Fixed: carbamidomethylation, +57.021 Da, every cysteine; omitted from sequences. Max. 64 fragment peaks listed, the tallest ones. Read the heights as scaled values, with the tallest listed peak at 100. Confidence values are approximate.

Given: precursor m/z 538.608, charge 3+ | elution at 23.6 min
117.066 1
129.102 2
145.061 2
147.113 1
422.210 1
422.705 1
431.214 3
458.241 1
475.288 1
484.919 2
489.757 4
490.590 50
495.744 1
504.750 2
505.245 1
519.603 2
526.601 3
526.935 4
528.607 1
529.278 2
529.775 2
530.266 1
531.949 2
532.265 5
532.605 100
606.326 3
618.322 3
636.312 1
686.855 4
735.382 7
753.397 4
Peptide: GSPHKEPQFMLQSK
How sure: 99%
Other possibilities: -
Share of listed intensity explained: 89%
Precursor neutral mass: 1612.802 Da
Order taken from the database: K5-E6, P7-Q8, L11-S13
What each peak is: 147.11 y1; 475.29 y4; 606.33 y5; 753.40 y6; 489.76 y8(2+); 618.32 y10(2+); 686.86 y11(2+); 458.24 y11(3+); 735.38 y12(2+); 490.59 y12(3+); 519.60 y13(3+); 145.06 b2; 636.31 b6; 431.21 b8(2+); 504.75 b9(2+); 129.10 y1-18; 422.21 b8-18(2+); 422.71 b8-17(2+); 495.74 b9-18(2+); 117.07 a2; 532.61 precursor-18(3+)

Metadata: The sample: run type: standard. Fragmentation mode: HCD. Sample: chemically synthesised peptides.